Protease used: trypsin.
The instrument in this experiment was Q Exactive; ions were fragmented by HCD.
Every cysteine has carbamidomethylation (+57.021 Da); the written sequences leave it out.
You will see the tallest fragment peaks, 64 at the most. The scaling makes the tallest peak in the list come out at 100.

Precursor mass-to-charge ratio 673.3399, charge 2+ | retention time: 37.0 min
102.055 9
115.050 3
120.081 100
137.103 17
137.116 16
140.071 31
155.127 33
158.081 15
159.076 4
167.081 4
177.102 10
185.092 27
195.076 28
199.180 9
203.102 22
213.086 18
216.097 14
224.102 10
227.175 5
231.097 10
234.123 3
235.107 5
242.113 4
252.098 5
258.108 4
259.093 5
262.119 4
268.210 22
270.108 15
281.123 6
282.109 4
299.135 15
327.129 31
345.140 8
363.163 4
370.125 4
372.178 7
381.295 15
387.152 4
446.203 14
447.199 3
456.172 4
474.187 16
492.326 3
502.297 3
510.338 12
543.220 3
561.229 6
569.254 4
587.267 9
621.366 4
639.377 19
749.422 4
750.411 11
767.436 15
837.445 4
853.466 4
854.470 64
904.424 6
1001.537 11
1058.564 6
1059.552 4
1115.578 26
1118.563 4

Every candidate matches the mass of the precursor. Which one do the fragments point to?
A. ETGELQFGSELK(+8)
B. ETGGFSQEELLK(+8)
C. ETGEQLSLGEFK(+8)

Candidate B. Compare the matched b and y ions: 5 for A, 12 for B and 4 for C.

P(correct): 99%
Assignments: 120.081 [immonium F], 854.470 [y7], 155.127 [y1], 327.129 [b4-18], 1115.578 [y10], 268.210 [y2], 203.102 [a2], 639.377 [y5], 213.086 [b2-18], 137.116 [y1-18], 381.295 [y3], 767.436 [y6], 270.108 [b3-18], 216.097 [internal-SQ], 510.338 [y4], 1001.537 [y8], 750.411 [y6-17], 231.097 [b2], 199.180 [internal-LL-28], 102.055 [a1], 345.140 [b4], 372.178 [internal-EEL], 1058.564 [y9], 561.229 [b6-18], 259.093 [internal-EE], 227.175 [internal-LL], 235.107 [internal-FS], 621.366 [y5-18], 387.152 [internal-QEE], 258.108 [internal-QE], 749.422 [y6-18], 837.445 [y7-17], 363.163 [internal-FSQ], 262.119 [internal-GGF], 159.076 [internal-TG], 492.326 [y4-18], 115.050 [internal-GG]